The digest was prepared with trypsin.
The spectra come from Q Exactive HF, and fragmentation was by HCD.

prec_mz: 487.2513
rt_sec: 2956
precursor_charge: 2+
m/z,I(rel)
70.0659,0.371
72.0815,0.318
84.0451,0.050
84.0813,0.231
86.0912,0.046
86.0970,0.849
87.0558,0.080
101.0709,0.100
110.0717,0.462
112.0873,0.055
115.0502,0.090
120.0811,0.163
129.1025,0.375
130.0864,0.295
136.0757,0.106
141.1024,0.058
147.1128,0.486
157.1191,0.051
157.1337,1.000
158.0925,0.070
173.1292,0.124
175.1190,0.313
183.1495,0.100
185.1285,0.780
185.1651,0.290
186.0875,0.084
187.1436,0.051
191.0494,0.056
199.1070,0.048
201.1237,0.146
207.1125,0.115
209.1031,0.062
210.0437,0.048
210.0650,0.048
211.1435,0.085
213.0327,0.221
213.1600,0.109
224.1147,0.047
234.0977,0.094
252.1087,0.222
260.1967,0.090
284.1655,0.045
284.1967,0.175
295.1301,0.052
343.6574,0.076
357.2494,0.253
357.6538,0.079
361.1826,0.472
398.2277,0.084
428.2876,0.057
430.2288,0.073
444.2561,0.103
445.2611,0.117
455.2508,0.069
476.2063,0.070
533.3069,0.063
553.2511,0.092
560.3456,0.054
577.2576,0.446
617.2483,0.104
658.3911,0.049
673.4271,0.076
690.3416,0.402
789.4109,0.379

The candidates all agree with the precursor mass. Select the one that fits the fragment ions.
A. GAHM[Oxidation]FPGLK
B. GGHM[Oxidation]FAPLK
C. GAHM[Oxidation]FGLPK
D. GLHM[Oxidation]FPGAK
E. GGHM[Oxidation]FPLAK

(B)
Match counts for b and y ions: 3 for A, 9 for B, 3 for C, 1 for D and 5 for E.

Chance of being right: 0.99
Annotation: 70.0659 [immonium P], 84.0813 [immonium K-NH3], 86.0970 [immonium L/I], 87.0558 [a2], 110.0717 [immonium H], 115.0502 [b2], 120.0811 [immonium F], 129.1025 [y1-H2O], 130.0864 [y1-NH3], 147.1128 [y1], 224.1147 [a3], 234.0977 [b3-H2O], 252.1087 [b3], 260.1967 [y2], 357.2494 [y3], 357.6538 [b7^2+], 398.2277 [y7-CH4SO^2+], 428.2876 [y4], 430.2288 [y7^2+], 455.2508 [precursor-CH4SO^2+], 553.2511 [b6-CH4SO], 617.2483 [b6], 658.3911 [y6-CH4SO]